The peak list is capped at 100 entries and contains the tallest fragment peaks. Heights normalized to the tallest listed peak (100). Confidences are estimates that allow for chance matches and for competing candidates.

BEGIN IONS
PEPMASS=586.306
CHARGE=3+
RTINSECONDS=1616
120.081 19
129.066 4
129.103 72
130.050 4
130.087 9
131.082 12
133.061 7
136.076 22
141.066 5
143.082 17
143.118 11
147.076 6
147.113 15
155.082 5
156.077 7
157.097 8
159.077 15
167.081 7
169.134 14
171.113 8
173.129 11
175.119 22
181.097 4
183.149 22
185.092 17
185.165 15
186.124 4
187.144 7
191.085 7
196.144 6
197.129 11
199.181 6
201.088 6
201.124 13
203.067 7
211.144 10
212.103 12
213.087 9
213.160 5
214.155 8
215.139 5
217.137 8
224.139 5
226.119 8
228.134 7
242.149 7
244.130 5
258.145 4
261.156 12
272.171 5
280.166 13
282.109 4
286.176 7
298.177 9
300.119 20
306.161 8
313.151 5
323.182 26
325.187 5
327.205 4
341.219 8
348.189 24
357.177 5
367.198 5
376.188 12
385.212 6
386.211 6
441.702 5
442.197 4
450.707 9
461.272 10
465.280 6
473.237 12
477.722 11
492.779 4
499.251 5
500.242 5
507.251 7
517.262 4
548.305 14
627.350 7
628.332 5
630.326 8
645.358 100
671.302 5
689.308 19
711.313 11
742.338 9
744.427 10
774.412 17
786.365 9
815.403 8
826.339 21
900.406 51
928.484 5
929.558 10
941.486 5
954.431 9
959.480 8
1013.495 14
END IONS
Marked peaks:
y1-H2O 129.103
y1-NH3 130.087
y2²⁺ 131.082
b2-H2O 141.066
y1 147.113
b2 159.077
y2-NH3 244.130
y2 261.156
internal-PSI-H2O 280.166
internal-PSI 298.177
y6²⁺ 323.182
internal-PNL 325.187
internal-NLV 327.205
y3 348.189
internal-PSIS 385.212
b9-H2O²⁺ 441.702
b9-NH3²⁺ 442.197
b9²⁺ 450.707
y4 461.272
internal-PSISN 499.251
b10²⁺ 507.251
y5 548.305
y6-H2O 627.350
y6-NH3 628.332
y6 645.358
b7-H2O 671.302
b7 689.308
y7 744.427
b8 786.365
b9 900.406
b10 1013.495
Proposed sequence: ASGTKEDPNLVPSISNK
Reliability: confident, 99%
Not ruled out: none in contention
PTMs: none
Intensity explained: 45%
Bond coverage: 11 of 16
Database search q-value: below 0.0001
Precursor neutral mass: 1755.896 Da
Peptide ends: one end was not made by the enzyme

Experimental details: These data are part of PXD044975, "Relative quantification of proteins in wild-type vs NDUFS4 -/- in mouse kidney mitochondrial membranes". The sample was sourced from Mus musculus. enzyme=trypsin. Fragmentation by HCD; spectra measured on Q Exactive HF.